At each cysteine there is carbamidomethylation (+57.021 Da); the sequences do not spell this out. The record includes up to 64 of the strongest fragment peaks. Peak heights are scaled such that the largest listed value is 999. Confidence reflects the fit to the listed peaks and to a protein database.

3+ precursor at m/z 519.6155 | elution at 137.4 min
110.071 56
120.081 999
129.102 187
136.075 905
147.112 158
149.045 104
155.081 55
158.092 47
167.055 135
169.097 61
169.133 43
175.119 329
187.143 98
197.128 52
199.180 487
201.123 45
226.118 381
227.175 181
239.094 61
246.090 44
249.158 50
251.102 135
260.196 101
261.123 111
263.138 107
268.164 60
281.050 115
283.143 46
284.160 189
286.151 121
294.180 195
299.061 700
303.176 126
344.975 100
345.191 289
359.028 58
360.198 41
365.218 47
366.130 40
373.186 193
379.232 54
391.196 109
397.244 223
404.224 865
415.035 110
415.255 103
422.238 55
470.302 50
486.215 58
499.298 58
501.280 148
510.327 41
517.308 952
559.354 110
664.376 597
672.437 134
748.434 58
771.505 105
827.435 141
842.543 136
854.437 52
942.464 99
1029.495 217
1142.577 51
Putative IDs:
- IISTISDYFLTQR (prob. 0.99)
Formula: C71H113N17O22
Intensity explained: 56%
Bond coverage: 10 of 12
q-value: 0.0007
Observed mass: 1555.825 Da
Identified fragments:
175.119	y1
303.176	y2
404.224	y3
517.308	y4
664.376	y5
827.435	y6
942.464	y7
1029.495	y8
1142.577	y9
227.175	b2
415.255	b4
158.092	y1-NH3
286.151	y2-NH3
499.298	y4-H2O
397.244	b4-H2O
510.327	b5-H2O
199.180	a2
201.123	int(IS)
366.130	int(SDY)
120.081	imm. F
136.075	imm. Y

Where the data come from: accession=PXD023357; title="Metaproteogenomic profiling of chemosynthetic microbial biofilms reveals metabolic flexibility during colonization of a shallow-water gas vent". Proteins extracted in Laemmli buffer with DTT, sonication, 95 °C, then urea; SDS-PAGE in-gel tryptic digest; label-free nanoLC-MS/MS on C18 with Q Exactive HF, data-dependent top-20 HCD; X!Tandem search against metagenomes. Cleavage enzyme: trypsin.